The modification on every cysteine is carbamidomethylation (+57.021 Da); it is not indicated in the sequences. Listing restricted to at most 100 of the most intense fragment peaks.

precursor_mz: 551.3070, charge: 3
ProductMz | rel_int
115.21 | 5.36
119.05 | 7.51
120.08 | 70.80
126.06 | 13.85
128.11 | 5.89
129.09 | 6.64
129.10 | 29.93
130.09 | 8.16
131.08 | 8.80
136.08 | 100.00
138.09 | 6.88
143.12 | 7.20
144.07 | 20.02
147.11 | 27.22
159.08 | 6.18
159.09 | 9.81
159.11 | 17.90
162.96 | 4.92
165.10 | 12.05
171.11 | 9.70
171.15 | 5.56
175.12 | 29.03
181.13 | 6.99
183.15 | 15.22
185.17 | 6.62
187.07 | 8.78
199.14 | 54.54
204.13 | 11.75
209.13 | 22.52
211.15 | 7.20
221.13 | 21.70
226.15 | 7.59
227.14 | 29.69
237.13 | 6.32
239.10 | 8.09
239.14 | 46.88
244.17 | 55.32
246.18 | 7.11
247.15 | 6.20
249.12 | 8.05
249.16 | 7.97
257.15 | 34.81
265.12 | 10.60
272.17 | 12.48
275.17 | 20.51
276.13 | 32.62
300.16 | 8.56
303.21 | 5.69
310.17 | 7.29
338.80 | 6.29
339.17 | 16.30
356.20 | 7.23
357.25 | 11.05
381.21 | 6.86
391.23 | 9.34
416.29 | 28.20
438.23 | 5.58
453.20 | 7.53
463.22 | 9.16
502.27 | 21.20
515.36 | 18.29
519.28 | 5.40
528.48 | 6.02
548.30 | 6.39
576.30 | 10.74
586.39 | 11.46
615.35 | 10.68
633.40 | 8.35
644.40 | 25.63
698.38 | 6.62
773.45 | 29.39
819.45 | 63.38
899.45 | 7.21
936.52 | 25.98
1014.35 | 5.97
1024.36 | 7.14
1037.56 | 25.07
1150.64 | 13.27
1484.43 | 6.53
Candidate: [Delta:H(2)C(2)]-VTFQLTYEEVLKR (85%)
Calculated monoisotopic mass: 1650.8981 Da | Precursor mass error: +0.6 ppm | Matched intensity: 38% | Backbone bonds with an ion: 9 of 12 | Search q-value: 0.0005 | Protein match: Inter-alpha-trypsin inhibitor heavy chain H1 (ITIH1, P19827)
Peak annotations: 136.08 is immonium Y; 120.08 is immonium F; 199.14 is a2; 227.14 is b2; 773.45 is y6; 175.12 is y1; 936.52 is y7; 644.40 is y5; 1037.56 is y8; 209.13 is b2-18; 502.27 is b4; 515.36 is y4; 1150.64 is y9; 615.35 is b5; 356.20 is b3-18; 698.38 is b6-18; 303.21 is y2; 519.28 is y8^2+

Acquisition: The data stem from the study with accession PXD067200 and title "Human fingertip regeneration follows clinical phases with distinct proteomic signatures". organism=Homo sapiens. The proteins had been digested by trypsin. MS instrument: Q Exactive HF.